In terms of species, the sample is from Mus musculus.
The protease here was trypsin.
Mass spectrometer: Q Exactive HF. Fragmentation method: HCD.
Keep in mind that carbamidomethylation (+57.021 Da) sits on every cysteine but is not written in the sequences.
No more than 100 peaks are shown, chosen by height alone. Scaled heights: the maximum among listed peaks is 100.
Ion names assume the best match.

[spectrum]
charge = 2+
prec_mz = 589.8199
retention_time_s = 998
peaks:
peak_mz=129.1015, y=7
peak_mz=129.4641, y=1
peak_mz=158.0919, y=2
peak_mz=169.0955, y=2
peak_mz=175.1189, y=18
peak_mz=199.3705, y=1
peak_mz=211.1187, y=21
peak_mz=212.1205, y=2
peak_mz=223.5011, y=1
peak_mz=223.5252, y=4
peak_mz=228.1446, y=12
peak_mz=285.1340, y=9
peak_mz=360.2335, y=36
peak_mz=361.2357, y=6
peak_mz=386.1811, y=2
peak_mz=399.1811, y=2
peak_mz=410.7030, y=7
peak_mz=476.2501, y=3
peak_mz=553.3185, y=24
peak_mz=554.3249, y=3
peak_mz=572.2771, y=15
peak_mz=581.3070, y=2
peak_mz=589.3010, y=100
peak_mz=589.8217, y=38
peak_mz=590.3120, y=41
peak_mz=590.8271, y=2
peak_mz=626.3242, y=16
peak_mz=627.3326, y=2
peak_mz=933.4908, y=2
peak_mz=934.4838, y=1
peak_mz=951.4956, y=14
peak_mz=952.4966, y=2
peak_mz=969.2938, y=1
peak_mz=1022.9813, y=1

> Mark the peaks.
175.1189: y1, 553.3185: y5, 951.4956: y9, 476.2501: y9^2+, 228.1446: b2, 626.3242: b6, 410.7030: b8^2+, 933.4908: b9, 158.0919: y1-NH3, 211.1187: b2-NH3, 581.3070: precursor-NH3^2+, 589.8217: precursor^2+, 212.1205: b2-NH3 13C, 554.3249: y5 13C, 627.3326: b6 13C, 952.4966: y9 13C

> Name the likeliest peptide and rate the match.
ARPSVDHGLAR 0.99

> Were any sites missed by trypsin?
There are none.

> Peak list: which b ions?
b2, b6, b8 and b9.

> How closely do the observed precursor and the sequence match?
-5.4 ppm, based on a calculated m/z of 589.8231.